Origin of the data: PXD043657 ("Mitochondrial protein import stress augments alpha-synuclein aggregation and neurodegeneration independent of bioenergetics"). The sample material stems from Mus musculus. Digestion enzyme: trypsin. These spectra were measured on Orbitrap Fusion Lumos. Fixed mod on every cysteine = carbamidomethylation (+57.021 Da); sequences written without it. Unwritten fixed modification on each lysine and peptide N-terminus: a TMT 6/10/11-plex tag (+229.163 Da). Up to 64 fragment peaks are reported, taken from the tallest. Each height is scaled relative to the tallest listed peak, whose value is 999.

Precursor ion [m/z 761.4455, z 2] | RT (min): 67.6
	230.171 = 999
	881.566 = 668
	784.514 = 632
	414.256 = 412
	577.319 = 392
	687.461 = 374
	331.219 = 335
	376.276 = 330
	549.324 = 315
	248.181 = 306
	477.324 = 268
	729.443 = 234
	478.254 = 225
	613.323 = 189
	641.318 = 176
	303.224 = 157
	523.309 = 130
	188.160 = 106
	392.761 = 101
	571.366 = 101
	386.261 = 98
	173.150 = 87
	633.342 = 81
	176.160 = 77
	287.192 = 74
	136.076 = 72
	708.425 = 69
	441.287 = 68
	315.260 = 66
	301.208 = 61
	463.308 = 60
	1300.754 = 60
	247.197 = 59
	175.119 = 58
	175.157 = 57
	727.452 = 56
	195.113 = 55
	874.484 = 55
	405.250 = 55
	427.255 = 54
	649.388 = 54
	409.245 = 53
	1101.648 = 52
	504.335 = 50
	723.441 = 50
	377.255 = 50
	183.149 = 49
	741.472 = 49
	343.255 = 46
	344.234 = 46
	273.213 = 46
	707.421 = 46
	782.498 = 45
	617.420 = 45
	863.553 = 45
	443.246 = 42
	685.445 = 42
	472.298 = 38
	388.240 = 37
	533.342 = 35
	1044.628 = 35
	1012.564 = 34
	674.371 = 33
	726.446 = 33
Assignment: TM[Oxidation]YPPPITK, 0.99
PTMs: oxidation on M2
Bonds covered: 7 of 8
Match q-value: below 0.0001
Species: Mus musculus
Labelled peaks:
376.276	y1
477.324	y2
687.461	y4
344.234	y4++
784.514	y5
392.761	y5++
881.566	y6
441.287	y6++
1044.628	y7
331.219	b1
478.254	b2
641.318	b3
863.553	y6-H2O
414.256	b2-CH4SO
577.319	b3-CH4SO
674.371	b4-CH4SO
303.224	a1
613.323	a3
729.443	p-CH4SO++
195.113	internal PP
405.250	internal PPPI
409.245	internal PPIT
136.076	immonium Y
230.171	whole tag
Probably mixed in: EIVHIQAGQCGNQIGAK, charge 3, m/z 761.09; its peaks: b2 472.298, y3 504.335, b3 571.366, y4 617.420, b4 708.425